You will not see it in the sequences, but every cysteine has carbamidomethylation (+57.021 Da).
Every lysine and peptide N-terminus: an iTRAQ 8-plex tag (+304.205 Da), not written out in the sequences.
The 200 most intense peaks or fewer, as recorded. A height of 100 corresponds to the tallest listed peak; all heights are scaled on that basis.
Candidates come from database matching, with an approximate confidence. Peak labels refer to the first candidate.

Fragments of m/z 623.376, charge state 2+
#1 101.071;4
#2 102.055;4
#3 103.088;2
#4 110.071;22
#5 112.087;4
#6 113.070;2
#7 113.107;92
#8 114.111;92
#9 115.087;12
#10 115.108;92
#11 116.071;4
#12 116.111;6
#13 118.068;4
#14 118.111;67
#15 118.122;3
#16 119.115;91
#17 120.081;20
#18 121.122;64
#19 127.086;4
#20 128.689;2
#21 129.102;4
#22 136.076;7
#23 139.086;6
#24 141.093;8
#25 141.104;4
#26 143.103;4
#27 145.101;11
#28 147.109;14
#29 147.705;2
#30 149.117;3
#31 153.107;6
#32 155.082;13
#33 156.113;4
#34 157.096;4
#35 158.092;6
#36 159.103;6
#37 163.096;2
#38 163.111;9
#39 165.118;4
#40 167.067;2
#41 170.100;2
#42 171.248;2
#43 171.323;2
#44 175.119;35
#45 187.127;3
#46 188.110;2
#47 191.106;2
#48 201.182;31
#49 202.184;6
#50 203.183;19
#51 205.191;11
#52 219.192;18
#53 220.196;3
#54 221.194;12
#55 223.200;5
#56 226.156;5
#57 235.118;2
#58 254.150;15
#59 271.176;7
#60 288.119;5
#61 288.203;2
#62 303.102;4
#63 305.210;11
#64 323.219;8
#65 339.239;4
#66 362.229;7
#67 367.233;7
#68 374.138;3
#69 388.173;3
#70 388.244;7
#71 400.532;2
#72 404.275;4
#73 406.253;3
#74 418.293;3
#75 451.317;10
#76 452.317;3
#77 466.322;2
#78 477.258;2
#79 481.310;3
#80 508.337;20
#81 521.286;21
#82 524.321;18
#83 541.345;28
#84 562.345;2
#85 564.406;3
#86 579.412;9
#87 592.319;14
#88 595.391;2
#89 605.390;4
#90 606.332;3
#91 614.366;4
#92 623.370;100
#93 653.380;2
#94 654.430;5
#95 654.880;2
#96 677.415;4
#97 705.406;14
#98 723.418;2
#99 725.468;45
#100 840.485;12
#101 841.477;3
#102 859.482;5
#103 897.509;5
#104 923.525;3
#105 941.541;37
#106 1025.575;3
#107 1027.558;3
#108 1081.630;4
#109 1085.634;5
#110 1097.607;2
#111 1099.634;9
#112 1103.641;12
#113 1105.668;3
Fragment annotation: 175.119 -> y1 | 288.203 -> y2 | 541.345 -> y5 | 271.176 -> y5^2 | 654.430 -> y6 | 725.468 -> y7 | 840.485 -> y8 | 521.286 -> b2 | 592.319 -> b3 | 705.406 -> b4 | 859.482 -> b6 | 158.092 -> y1-NH3 | 524.321 -> y5-NH3 | 841.477 -> b6-H2O | 677.415 -> a4 | 614.366 -> p-H2O^2 | 254.150 -> internal-PGV | 367.233 -> internal-LPGV | 112.087 -> imm(R-NH3) | 305.210 -> cleaved tag | 113.107 -> reporter | 114.111 -> reporter | 115.108 -> reporter | 116.111 -> reporter | 118.111 -> reporter | 118.122 -> reporter | 119.115 -> reporter | 121.122 -> reporter
Best candidate: TDALPGVLR
Certainty: high, 99%
Next best: nothing close
Explained intensity: 55% | Bond coverage: 7 of 8 | Residues whose order the peaks leave open: P5-G6

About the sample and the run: The sample was obtained from Capra hircus. The sample: strain: Anhui white goat; material: ovary; itraq mix: prepubertal and pubertal ovaries. Protease for the digest: trypsin. Source instrument: Q Exactive HF.